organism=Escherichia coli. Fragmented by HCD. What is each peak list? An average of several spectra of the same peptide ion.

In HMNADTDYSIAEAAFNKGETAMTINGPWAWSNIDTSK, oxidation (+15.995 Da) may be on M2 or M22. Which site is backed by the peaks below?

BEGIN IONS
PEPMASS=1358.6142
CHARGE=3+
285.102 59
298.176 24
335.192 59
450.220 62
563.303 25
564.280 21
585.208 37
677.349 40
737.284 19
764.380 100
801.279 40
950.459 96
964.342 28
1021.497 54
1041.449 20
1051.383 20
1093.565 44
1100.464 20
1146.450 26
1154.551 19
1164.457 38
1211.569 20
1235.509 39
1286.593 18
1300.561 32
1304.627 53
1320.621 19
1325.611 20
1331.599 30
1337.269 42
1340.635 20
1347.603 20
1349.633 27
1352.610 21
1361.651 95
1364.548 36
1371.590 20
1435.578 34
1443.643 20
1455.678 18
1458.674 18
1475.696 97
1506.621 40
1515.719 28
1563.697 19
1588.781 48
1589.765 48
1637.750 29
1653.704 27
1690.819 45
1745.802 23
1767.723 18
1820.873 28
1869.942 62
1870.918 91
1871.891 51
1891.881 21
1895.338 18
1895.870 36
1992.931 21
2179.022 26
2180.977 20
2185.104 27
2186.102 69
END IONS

For b7 at 801.279, b11 at 1235.509 and b14 at 1506.621, M2 gives a match and placement on M22 gives none. The modified site is M2, giving HM(ox)NADTDYSIAEAAFNKGETAMTINGPWAWSNIDTSK.

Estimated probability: 0.99
What each peak is: 764.380 (y7) | 1475.696 (y13) | 950.459 (y8) | 1361.651 (y12) | 450.220 (y4) | 335.192 (y3) | 285.102 (b2) | 1021.497 (y9) | 1304.627 (y11) | 1588.781 (y14) | 1589.765 (y14 iso1) | 1337.269 (precursor-CH4SO+++) | 1506.621 (b14) | 677.349 (y6) | 801.279 (b7) | 1235.509 (b11) | 1164.457 (b10) | 585.208 (b5) | 1364.548 (b12) | 1435.578 (b13) | 1300.561 (b12-CH4SO) | 1820.873 (y16) | 964.342 (b8) | 1653.704 (b15) | 1146.450 (b10-H2O) | 2179.022 (y20) | 563.303 (y5) | 1891.881 (y17) | 1352.610 (precursor-H2O+++) | 1992.931 (y18) | 1051.383 (b9) | 1100.464 (b10-CH4SO) | 1371.590 (b13-CH4SO) | 1041.449 (b19++) | 737.284 (b7-CH4SO) | 1455.678 (y27++) | 1767.723 (b16) | 1458.674 (y13-NH3)